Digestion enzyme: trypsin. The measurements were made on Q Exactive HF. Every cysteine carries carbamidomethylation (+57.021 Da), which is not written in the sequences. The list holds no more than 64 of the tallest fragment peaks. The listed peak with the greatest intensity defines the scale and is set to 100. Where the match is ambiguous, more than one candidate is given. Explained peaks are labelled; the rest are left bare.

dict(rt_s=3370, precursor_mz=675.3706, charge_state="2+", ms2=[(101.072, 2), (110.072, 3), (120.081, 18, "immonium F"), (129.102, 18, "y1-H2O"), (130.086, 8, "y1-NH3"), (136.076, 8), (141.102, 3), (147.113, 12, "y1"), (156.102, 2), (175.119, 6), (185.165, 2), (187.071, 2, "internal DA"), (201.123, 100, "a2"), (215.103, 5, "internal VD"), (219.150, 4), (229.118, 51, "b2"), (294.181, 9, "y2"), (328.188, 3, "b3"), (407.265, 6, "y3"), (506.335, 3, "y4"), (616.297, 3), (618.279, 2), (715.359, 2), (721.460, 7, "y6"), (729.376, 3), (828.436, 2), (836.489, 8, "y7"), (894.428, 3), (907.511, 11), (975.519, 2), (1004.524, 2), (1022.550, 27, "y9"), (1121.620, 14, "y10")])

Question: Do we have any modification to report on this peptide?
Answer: No reportable modification.

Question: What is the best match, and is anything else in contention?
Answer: DIVDADSKVLFK (0.99)

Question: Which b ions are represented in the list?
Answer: b2 and b3.

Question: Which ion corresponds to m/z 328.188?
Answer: m/z 328.188 is assigned as b3, that is, the first 3 residues (DIV), charge 1+.

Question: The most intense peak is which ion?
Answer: Ion a2 is the peak at m/z 201.123: the first 2 residues (DI), charge 1+, minus CO.

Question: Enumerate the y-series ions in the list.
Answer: y1, y2, y3, y4, y6, y7, y9 and y10.